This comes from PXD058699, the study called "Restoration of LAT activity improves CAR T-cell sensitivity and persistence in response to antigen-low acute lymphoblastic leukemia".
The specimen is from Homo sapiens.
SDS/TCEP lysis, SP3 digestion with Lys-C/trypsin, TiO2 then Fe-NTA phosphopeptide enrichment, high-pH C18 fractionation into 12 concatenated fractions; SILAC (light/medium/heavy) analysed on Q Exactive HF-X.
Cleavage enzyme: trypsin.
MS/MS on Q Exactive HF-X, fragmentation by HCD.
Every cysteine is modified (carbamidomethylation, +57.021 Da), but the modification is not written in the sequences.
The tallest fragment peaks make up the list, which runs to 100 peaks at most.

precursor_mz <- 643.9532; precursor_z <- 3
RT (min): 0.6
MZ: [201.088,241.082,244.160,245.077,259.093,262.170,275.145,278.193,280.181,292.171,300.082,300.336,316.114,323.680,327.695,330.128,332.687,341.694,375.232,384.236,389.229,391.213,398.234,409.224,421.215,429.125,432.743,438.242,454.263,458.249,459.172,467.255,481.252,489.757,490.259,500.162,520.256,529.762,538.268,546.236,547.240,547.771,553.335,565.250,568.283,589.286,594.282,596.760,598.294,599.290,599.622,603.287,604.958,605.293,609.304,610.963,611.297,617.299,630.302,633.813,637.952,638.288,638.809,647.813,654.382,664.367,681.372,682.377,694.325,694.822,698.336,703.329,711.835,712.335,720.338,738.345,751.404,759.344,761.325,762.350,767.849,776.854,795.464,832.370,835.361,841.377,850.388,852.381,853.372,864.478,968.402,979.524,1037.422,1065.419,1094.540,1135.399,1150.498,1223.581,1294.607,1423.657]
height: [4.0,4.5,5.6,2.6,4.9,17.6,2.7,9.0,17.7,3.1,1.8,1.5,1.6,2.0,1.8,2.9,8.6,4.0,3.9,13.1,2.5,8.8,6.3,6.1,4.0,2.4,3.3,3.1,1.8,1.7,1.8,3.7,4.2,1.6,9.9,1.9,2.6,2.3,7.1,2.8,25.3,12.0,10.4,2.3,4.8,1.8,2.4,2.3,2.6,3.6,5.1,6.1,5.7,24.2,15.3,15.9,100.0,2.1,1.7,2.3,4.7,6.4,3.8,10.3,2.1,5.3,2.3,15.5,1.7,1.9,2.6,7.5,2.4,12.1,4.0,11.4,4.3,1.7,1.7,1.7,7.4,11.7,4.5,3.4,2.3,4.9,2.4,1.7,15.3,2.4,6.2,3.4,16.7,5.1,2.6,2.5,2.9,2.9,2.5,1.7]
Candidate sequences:
1. ER[+6.0201]EK[+4.0251]EIS[+79.9663]DDEAEEEK[+4.0251] | very likely, 90%
PTMs: a heavy SILAC label on R2, a SILAC label on K4, phosphorylation on S7 and a SILAC label on K15
Formula: C67[13C]6H111[2H]8N20O38P
Theoretical neutral mass: 1928.8435 Da
Share of listed intensity explained: 65%
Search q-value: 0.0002
Source protein: Heat shock protein HSP 90-beta (HSP90AB1, P08238)
Protein positions: 220-234
Protein's organism: Homo sapiens
Residues whose order the peaks leave open: E1-R2, E14-K15
Ions assigned: 201.088 (int EA); 241.082 (int EE-H2O); 245.077 (int DE); 259.093 (int EE); 262.170 (y2-H2O); 275.145 (b2-NH3); 280.181 (y2); 292.171 (b2); 316.114 (int DEA); 330.128 (int EAE); 332.687 (b5-H2O++); 341.694 (b5++); 389.229 (b6-H2O++); 391.213 (y3-H2O); 398.234 (b6++); 409.224 (y3); 421.215 (b3); 432.743 (b7-H3PO4++); 459.172 (int EAEE); 490.259 (b8-H3PO4++); 520.256 (y4-H2O); 538.268 (y4); 547.771 (b9-H3PO4++); 553.335 (b4); 596.760 (b9++); 609.304 (y5); 611.297 (p-H3PO4+++); 637.952 (p-H2O+++); 638.288 (p-NH3+++); 647.813 (b11-H3PO4++); 654.382 (a5); 664.367 (b5-H2O); 682.377 (b5); 712.335 (b12-H3PO4++); 720.338 (y6-H2O); 738.345 (y6); 761.325 (b12++); 776.854 (b13-H3PO4++); 795.464 (b6); 835.361 (y7-H2O); 841.377 (b14-H3PO4++); 853.372 (y7); 864.478 (b7-H3PO4); 968.402 (y8); 1037.422 (y9-H3PO4); 1094.540 (b9-H3PO4); 1135.399 (y9); 1150.498 (y10-H3PO4); 1223.581 (b10-H3PO4); 1294.607 (b11-H3PO4); 1423.657 (b12-H3PO4)